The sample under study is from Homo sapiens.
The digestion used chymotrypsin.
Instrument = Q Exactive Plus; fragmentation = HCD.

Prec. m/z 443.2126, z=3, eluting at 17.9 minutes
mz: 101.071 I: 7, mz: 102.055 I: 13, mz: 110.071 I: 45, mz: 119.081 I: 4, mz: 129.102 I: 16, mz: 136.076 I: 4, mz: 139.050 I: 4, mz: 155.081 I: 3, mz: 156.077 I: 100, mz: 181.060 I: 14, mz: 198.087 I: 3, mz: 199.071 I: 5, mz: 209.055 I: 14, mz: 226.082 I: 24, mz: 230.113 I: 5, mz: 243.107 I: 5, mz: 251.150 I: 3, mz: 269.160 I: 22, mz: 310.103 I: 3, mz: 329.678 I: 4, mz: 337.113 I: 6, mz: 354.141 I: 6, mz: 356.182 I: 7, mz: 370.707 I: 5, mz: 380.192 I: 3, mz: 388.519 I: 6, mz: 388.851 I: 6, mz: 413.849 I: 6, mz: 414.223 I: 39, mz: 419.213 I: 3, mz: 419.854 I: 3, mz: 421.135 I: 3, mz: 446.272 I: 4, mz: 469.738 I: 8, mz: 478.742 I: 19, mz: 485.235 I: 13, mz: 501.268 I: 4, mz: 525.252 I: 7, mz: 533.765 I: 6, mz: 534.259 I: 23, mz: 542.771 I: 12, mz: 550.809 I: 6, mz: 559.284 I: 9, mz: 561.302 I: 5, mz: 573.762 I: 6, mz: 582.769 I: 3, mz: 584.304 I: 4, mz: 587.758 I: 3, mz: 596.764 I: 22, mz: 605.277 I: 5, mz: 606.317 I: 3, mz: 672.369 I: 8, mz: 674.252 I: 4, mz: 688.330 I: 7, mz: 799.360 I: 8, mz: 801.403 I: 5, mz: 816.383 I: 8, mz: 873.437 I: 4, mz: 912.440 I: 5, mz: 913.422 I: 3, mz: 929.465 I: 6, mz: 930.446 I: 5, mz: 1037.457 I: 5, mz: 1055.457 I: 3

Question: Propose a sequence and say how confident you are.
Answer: ENQESRVSEIH - 99%

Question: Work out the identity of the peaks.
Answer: y1 (156.08), y2 (269.16), y4 (485.24), y5 (584.30), y6++ (370.71), y7++ (414.22), y8++ (478.74), y9++ (542.77), y2-H2O (251.15), y3-H2O (380.19), y8-H2O++ (469.74), y9-H2O++ (533.77), y9-NH3++ (534.26), b2-H2O (226.08), b3-H2O (354.14), a1 (102.06), internal-NQ (243.11), immonium Q (101.07), immonium H (110.07)

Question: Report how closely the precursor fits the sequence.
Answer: The calculated m/z comes out at 443.2127, for an error of -0.3 ppm.